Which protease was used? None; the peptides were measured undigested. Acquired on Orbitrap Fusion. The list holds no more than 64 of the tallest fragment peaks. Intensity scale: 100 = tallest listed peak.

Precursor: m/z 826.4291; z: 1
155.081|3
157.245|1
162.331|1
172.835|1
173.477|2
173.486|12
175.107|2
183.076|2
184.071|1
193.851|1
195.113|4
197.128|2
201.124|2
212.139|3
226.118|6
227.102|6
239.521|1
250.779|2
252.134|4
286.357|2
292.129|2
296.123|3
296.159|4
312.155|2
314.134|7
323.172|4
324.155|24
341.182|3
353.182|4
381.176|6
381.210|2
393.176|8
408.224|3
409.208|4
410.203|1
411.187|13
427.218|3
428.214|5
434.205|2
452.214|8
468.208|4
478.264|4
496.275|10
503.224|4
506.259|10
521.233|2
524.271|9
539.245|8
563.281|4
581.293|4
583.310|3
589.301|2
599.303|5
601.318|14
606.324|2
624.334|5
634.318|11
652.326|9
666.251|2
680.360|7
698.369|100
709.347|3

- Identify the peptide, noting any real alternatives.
  AGPPESLGV
Confidence: 99%

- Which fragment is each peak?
  y2 (175.107); y6 (601.318); y7 (698.369); b3 (226.118); b4 (323.172); b5 (452.214); b6 (539.245); b7 (652.326); b8 (709.347); y6-H2O (583.310); y7-H2O (680.360); b5-H2O (434.205); b6-H2O (521.233); b7-H2O (634.318); a7 (624.334); int GP (155.081); int PP (195.113); int SL (201.124); int PE (227.102); int GPP (252.134); int PES-H2O (296.123); int PES (314.134); int PPE (324.155); int GPPE (381.176); int PPES (411.187); int PESL (427.218); int PPESL (524.271); int PPESLG (581.293)

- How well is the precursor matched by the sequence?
  That is an error of -1.7 ppm, since the calculated m/z is 826.4305.

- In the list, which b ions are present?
  b3, b4, b5, b6, b7 and b8.

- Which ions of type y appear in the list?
  y2, y6 and y7.

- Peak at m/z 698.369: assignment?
  That's y7 at m/z 698.369, in other words the last 7 residues (PPESLGV), charge 1+.